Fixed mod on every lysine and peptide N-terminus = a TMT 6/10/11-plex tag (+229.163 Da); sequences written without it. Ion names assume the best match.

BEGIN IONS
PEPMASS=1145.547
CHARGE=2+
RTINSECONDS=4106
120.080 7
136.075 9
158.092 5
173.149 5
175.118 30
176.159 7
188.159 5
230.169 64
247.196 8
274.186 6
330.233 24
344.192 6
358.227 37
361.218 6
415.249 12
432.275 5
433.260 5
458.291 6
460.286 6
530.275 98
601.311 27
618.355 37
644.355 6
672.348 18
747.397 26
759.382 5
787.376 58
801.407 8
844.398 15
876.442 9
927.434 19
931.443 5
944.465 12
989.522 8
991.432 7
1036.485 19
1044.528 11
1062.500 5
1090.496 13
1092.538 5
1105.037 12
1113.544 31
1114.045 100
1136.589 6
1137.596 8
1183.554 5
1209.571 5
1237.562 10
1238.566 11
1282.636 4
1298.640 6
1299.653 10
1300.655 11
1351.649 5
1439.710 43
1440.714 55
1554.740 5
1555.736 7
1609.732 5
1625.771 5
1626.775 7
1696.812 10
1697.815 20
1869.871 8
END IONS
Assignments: immonium F at 120.080, immonium Y at 136.075, y_1-NH3 at 158.092, y_1 at 175.118, tag ion at 230.169, y_2 at 274.186, a_1 at 330.233, y_3-NH3 at 344.192, b_1 at 358.227, y_3 at 361.218, b_2 at 415.249, y_4 at 460.286, b_3 at 530.275, b_4 at 601.311, y_6 at 618.355, a_5 at 644.355, b_5 at 672.348, y_7 at 747.397, a_6 at 759.382, b_6 at 787.376, b_7 at 844.398, y_8 at 876.442, b_8-CH4SO at 927.434, y_9 at 989.522, b_8 at 991.432, b_9-CH4SO at 1090.496, parent-CH4SO²⁺ at 1113.544, y_10 at 1136.589, y_10 iso1 at 1137.596, b_10-CH4SO at 1237.562, b_10-CH4SO iso1 at 1238.566, y_11-NH3 at 1282.636, y_11 at 1299.653, y_11 iso1 at 1300.655, y_13-CH4SO at 1439.710, y_13-CH4SO iso1 at 1440.714, y_14-CH4SO at 1554.740, y_14-CH4SO iso1 at 1555.736, y_15-CH4SO at 1625.771, y_15-CH4SO iso1 at 1626.775, y_16-CH4SO at 1696.812, y_16-CH4SO iso1 at 1697.815
Peptide call: QGDAADGM(+15.99)YFIEEGTVSVR (near certain, 99%)
Elemental formula: C95[13C]4H153N24[15N]O35S
Matched intensity: 76%
Bond coverage: 17 of 18
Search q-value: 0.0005
Organism: Drosophila melanogaster
Precursor neutral mass: 2289.079 Da
Stretches of unproven order: G14-T15

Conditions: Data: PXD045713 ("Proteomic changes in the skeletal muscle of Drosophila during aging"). The material is from Drosophila melanogaster. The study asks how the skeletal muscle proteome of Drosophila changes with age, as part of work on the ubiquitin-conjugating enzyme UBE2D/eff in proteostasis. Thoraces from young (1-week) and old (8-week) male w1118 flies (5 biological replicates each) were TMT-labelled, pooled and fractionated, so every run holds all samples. Sample conditions: run type: fraction series; strain: w1118; material: thorax (skeletal muscle), male; mixed conditions: age 1 week and 8 weeks; fraction: 2. Digestion: trypsin. Setup: Orbitrap Fusion, HCD.